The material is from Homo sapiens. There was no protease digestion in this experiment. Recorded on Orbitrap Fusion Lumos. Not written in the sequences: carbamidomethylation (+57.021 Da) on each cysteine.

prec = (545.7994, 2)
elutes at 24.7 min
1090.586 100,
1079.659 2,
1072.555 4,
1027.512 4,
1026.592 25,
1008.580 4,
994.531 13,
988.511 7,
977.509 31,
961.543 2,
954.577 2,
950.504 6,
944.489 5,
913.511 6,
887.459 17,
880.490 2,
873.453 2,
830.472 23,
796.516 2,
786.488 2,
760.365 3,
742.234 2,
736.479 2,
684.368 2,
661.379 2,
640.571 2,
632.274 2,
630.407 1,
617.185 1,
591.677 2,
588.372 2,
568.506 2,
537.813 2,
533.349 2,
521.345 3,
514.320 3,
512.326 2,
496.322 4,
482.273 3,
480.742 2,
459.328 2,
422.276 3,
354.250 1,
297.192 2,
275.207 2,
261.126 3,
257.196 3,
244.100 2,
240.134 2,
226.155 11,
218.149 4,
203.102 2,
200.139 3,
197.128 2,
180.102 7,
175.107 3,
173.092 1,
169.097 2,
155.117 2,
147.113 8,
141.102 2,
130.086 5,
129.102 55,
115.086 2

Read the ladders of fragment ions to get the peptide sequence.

The precursor sits at m/z 545.7994 with charge 2+, so the neutral mass is 1089.584 Da.

y ladder as read from the C-terminus, with water plus a proton (19.018) as the base:
y1 147.113: +128.095 = K
y2 218.149: +71.036 = A
y4 459.328: +241.179 = a mass that would fit K + L/I
y5 588.372: +129.044 = E
y7 830.472: +242.100 = a mass that would fit N + Q
y8 977.509: +147.037 = M(+15.99)
Mass difference, last y ion to MH+: 113.08 = L/I

b fragments, read from the N-terminus, starting with one proton (1.007):
b2 261.126: +260.119 = a mass that would fit L/I + M(+15.99), or P + Y
b 632.274: +371.148 = a gap, left open
b 760.365: +128.091 = K
b 873.453: +113.088 = L/I
b 944.489: +71.036 = A
The whole peptide (MH+ - H2O) lies 128.09 above the last b ion, matching K

Together the steps give LM[+15.9949]<242.100>EKLAK, with each open stretch written as its mass. Any L could be I.

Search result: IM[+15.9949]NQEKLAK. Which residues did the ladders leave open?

NQ weighs 242.102, for the gap of 242.100.
The peptide's calculated mass is 1089.585 Da.

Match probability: 99%
Peaks accounted for: 1090.586: parent+ | 129.102: y1-H2O+ | 977.509: y8+ | 830.472: y7+ | 147.113: y1+ | 913.511: y8-CH4SO+ | 944.489: b8+ | 130.086: y1-NH3+ | 218.149: y2+ | 200.139: y2-H2O+ | 261.126: b2+ | 760.365: b6+ | 873.453: b7+ | 588.372: y5+ | 880.490: b8-CH4SO+ | 197.128: b2-CH4SO+ | 459.328: y4+ | 480.742: y8-NH3++ | 632.274: b5+